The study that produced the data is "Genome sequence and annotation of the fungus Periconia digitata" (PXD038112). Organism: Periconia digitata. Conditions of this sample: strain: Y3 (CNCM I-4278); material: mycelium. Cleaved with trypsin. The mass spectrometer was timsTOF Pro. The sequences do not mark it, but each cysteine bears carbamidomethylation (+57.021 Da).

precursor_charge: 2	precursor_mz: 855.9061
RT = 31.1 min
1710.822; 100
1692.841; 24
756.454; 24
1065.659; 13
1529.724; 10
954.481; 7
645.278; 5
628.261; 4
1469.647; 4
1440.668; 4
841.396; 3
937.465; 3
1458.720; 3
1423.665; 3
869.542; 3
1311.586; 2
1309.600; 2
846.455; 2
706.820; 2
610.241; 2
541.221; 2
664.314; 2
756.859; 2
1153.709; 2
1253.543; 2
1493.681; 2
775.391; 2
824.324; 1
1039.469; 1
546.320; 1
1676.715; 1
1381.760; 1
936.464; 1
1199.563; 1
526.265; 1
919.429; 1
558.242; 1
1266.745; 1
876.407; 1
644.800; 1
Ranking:
1. QIGPFEYTHQGSLAY: 90%
Modified residues: none; Formula: C79H111N19O24; Monoisotopic mass: 1709.8049 Da; Intensity explained: 12%; Backbone bonds with an ion: 6 of 14; Protein: NADH:ubiquinone reductase (non-electrogenic) (PDIGIT_LOCUS5317, A0A9W4UAD3); Position in protein: 532-546; Precursor neutral mass: 1709.798 Da; Cleavage: one end was not made by the enzyme; Order taken from the database: Q1-I2, P4-E6, T8-L13
Assignments: 876.407 y_8 | 1039.469 y_9 | 706.820 y_12++ | 1469.647 y_13 | 1458.720 b_13 | 1529.724 b_14 | 526.265 b_5-NH3 | 919.429 b_8-NH3 | 664.314 b_12-H2O++ | 1440.668 b_13-H2O | 756.859 b_14-NH3++